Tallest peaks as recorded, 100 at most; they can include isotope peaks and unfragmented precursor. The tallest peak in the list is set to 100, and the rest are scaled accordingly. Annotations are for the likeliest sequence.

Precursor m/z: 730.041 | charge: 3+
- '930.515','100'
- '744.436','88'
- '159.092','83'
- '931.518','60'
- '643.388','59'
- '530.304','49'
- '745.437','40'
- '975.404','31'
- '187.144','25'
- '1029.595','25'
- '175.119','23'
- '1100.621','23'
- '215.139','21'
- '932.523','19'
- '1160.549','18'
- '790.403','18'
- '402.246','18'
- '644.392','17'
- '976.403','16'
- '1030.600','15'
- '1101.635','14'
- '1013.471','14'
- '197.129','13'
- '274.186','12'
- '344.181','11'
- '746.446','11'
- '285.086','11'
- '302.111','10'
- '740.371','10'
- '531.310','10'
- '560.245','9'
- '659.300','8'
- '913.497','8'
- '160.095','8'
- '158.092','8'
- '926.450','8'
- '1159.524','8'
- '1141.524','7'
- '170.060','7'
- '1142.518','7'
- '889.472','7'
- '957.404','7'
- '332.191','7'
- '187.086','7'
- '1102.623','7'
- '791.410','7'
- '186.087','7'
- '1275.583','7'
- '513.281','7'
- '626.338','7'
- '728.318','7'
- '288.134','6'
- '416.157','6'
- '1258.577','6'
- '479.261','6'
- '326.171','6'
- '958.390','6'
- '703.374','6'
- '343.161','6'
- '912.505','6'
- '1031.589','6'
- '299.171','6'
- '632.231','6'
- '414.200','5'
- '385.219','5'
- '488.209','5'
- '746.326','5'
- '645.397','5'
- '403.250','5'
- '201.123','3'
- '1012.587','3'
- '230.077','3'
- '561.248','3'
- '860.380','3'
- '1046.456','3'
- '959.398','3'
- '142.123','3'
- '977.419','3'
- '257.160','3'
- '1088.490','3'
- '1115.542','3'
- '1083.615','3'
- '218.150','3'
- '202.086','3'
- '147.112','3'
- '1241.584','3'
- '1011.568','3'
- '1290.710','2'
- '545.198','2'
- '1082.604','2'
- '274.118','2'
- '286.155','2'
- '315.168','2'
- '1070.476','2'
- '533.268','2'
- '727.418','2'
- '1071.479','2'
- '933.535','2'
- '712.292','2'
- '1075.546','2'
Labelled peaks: y(1) +R = 175.12, y(2) +V = 274.19, y(3) +Q = 402.25, y(4) +Q = 530.30, y(5) +L = 643.39, y(6) +T = 744.44, y(7) +W = 930.52, y(8) +V = 1029.60, y(9) +A = 1100.62, b(2) +LT = 215.14, b(3) +E = 344.18, b(7) = 860.38, b(8) +D = 975.40, b(9) +L = 1088.49, b(10) +A = 1159.52, y(1)-NH3 = 158.09, y(2)-NH3 = 257.16, y(3)-NH3 = 385.22, y(4)-NH3 = 513.28, y(7)-H2O = 912.51, y(7)-NH3 = 913.50, y(8)-H2O = 1011.57, y(9)-H2O = 1082.60, b(2)-H2O = 197.13, b(3)-H2O = 326.17, b(6)-H2O = 728.32, b(8)-H2O = 957.40, b(9)-H2O = 1070.48, b(10)-H2O = 1141.52, a(2) = 187.14, internal-ND = 230.08, internal-VW = 286.16, internal-WT = 288.13, internal-NDL = 343.16, internal-NDLA = 414.20, internal-WND = 416.16, internal-EWND = 545.20, W immonium = 159.09, W immonium 13C = 160.10, y(3) 13C = 403.25, y(4) 13C = 531.31, y(5) 13C = 644.39, y(5) 13C2 = 645.40, y(6) 13C = 745.44, y(6) 13C2 = 746.45, y(7) 13C = 931.52, y(7) 13C2 = 932.52, b(8) 13C = 976.40, y(8) 13C = 1030.60, b(9)-H2O 13C = 1071.48, y(9)-H2O 13C = 1083.62, b(10)-H2O 13C = 1142.52
Leading candidate: LTESEWNDLAVWTLQQVR, 0.99
Modified residues: none | Formula: C98H150N26O31 | Theoretical neutral mass: 2187.0960 Da | Backbone bonds with an ion: 13 of 17 | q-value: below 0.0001 | Protein match: Fused isobutyryl-CoA mutase (icmF, Q6MLZ8) | Protein's organism: Bdellovibrio bacteriovorus | Neutral mass: 2187.101 Da

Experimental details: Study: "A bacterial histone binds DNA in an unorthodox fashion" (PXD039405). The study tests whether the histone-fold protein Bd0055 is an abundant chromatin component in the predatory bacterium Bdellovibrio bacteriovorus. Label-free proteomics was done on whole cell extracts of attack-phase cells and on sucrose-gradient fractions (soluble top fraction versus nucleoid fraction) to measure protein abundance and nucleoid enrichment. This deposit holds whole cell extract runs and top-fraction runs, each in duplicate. Peptides were produced with trypsin as the protease. Precursors were fragmented using HCD.